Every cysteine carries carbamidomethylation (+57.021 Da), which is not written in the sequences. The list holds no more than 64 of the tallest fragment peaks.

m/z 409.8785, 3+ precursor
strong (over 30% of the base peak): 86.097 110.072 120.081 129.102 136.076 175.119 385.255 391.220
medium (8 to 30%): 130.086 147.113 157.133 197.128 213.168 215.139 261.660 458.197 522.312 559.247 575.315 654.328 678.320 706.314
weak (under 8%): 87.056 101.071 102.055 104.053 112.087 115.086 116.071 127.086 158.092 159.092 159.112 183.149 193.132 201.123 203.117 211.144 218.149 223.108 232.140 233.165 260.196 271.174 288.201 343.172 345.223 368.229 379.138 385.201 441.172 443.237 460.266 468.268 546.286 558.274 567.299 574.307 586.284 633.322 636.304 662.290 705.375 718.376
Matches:
1) RGEDTFHPLR (confidence 99%)
Modifications: none
Molecular formula: C53H82N18O16
Intensity explained: 59%
Cleavages seen: 7 of 9
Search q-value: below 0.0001
Protein: Uncharacterized protein (DPMN_175636, A0A9D4IHF7)
Protein positions: 117-126
Taxon: Dreissena polymorpha
Order not fixed by the main ion series: R1-E3
Interpreted peaks:
mz,ion
86.10,immonium L/I
102.06,immonium E
110.07,immonium H
112.09,immonium R-NH3
120.08,immonium F
158.09,y1-NH3
175.12,y1
183.15,internal PL-CO
193.13,y3 2+
211.14,internal PL
261.66,y4 2+
271.17,y2-NH3
288.20,y2
343.17,b3
368.23,y3-NH3
385.26,y3
441.17,b4-NH3
443.24,y7 2+
458.20,b4
522.31,y4
559.25,b5
678.32,a6
706.31,b6

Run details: The sample comes from Dreissena polymorpha. Digest: trypsin. The mass spectrometer was Q Exactive.